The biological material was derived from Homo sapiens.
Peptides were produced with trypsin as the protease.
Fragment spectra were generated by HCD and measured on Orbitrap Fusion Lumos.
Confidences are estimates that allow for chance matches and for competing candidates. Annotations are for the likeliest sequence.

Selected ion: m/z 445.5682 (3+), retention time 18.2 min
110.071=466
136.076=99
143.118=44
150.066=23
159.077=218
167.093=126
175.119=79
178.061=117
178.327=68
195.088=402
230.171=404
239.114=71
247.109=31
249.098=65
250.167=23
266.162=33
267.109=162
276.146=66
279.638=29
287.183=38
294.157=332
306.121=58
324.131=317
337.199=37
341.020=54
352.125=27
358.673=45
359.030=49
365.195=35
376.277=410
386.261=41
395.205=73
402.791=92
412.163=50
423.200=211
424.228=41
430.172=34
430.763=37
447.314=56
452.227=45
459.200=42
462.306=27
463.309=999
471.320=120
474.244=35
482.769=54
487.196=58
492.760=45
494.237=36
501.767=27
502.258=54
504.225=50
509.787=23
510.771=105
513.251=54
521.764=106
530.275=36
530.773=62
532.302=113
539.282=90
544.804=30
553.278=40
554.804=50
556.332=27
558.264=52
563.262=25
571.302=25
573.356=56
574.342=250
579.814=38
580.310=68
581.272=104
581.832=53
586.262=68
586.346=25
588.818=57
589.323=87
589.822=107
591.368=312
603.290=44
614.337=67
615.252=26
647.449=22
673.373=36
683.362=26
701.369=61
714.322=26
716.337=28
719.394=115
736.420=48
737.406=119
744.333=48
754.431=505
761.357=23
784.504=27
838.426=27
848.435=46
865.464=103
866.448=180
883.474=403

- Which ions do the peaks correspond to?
  y1 at 376.277 | y2 at 463.309 | y3 at 591.368 | y4 at 754.431 | y5 at 883.474 | y6^2+ at 510.771 | y7^2+ at 539.282 | y8^2+ at 588.818 | b2 at 159.077 | b5 at 452.227 | b6 at 581.272 | b7 at 744.333 | y3-H2O at 573.356 | y3-NH3 at 574.342 | y3-H2O^2+ at 287.183 | y4-H2O at 736.420 | y4-NH3 at 737.406 | y5-H2O at 865.464 | y5-NH3 at 866.448 | y6-H2O^2+ at 501.767 | y6-NH3^2+ at 502.258 | y7-H2O^2+ at 530.275 | y7-NH3^2+ at 530.773 | y8-H2O^2+ at 579.814 | b6-H2O at 563.262 | a6 at 553.278 | a7 at 716.337 | internal GH-CO at 167.093 | internal GH at 195.088 | internal HE-CO at 239.114 | internal HE-H2O at 249.098 | internal HE at 267.109 | internal VGH at 294.157 | internal GHE-H2O at 306.121 | internal GHE at 324.131 | internal AVGH at 365.195 | internal HEY-H2O at 412.163 | internal VGHE at 423.200 | internal HEY at 430.172 | internal GHEY at 487.196 | Imm-H at 110.071 | Imm-Y at 136.076 | whole tag at 230.171

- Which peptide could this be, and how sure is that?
  SAVGHEYQSK[TMT6plex]
How sure: 99%

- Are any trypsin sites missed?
  No site was missed.